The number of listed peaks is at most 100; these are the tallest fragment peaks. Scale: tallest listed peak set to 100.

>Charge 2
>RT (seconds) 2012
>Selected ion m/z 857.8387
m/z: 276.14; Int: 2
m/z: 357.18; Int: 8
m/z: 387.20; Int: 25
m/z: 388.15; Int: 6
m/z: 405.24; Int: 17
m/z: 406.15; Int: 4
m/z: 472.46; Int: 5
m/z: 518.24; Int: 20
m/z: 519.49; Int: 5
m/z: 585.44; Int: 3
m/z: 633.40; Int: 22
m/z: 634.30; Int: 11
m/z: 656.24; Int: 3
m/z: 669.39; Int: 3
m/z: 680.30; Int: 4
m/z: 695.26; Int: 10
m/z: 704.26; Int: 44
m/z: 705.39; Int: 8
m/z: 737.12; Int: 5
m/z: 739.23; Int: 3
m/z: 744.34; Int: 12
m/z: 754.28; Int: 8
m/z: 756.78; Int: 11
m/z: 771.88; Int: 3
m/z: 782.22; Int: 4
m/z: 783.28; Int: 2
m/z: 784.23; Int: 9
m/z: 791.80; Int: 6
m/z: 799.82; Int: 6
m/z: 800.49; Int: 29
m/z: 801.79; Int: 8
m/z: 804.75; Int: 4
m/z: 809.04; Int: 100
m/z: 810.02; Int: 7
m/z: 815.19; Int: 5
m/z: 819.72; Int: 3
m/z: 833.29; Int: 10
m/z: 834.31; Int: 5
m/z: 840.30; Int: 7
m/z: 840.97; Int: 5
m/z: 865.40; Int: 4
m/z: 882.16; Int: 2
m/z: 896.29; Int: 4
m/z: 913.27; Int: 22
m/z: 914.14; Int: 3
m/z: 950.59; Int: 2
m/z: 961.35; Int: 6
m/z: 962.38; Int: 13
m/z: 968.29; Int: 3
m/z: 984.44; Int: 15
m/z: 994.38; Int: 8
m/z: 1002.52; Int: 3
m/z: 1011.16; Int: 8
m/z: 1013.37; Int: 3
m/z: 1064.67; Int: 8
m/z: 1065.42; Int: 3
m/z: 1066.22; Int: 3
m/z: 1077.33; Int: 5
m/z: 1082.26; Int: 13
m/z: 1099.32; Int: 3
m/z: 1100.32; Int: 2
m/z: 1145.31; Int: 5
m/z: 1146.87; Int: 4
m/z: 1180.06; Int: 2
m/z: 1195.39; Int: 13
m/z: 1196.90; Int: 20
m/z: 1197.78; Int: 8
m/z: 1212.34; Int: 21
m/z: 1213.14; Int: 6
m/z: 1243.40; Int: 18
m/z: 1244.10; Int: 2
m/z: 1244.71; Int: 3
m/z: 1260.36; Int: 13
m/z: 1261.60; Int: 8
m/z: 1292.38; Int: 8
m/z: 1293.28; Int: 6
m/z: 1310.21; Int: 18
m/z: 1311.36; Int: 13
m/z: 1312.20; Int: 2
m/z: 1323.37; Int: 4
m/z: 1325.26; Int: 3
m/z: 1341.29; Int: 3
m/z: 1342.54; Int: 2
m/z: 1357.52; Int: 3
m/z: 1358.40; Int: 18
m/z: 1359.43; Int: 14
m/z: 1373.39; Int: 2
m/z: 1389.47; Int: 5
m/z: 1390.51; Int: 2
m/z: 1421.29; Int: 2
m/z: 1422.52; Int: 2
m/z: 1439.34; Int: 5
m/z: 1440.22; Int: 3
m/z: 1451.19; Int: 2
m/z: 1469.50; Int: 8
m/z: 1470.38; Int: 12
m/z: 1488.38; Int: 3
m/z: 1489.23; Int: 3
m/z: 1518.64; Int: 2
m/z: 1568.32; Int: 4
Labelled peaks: 276.14: y(2)+ | 357.18: b(3)+ | 387.20: y(3)-H2O+ | 405.24: y(3)+ | 406.15: y(3)+ iso1 | 518.24: y(4)+ | 633.40: y(5)+ | 634.30: y(5)+ iso1 | 656.24: b(6)-H3PO4+ | 695.26: y(12)-H3PO4++ | 704.26: y(6)+ | 705.39: y(6)+ iso1 | 737.12: b(6)-NH3+ | 744.34: y(12)++ | 754.28: b(6)+ | 784.23: b(7)-H3PO4+ | 809.04: prec-H3PO4++ | 833.29: y(7)+ | 834.31: y(7)+ iso1 | 882.16: b(7)+ | 913.27: b(8)-H3PO4+ | 914.14: b(8)-H3PO4+ iso1 | 961.35: y(8)+ | 984.44: b(9)-H3PO4+ | 1011.16: b(8)+ | 1082.26: b(9)+ | 1099.32: b(10)-H3PO4+ | 1100.32: b(10)-H3PO4+ iso1 | 1212.34: b(11)-H3PO4+ | 1243.40: y(10)+ | 1260.36: y(11)-H3PO4+ | 1292.38: b(11)-H2O+ | 1358.40: y(11)+ | 1359.43: y(11)+ iso1 | 1389.47: y(12)-H3PO4+ | 1390.51: y(12)-H3PO4+ iso1 | 1469.50: y(12)-H2O+ | 1470.38: y(12)-NH3+ or b(13)-H3PO4+
Best candidate: NLEDS(ph)DQEADIEEK
Reliability: very strong, 99%
Theoretical neutral mass: 1713.6618 Da
Mass error: +0.6 ppm
Matched intensity: 60%
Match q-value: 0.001
Taxon: Mus musculus
Neutral mass: 1713.663 Da

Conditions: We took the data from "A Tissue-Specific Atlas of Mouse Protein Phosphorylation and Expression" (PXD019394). The sample comes from Mus musculus. Recorded for this sample: run type: fraction series; material: testis; extract: phosphopeptides, SCX-IMAC enrichment; fraction: 4. Enzyme: trypsin. Spectra were recorded on LTQ Orbitrap using CID fragmentation. Fragment masses are of low resolution, good to about 0.5 m/z.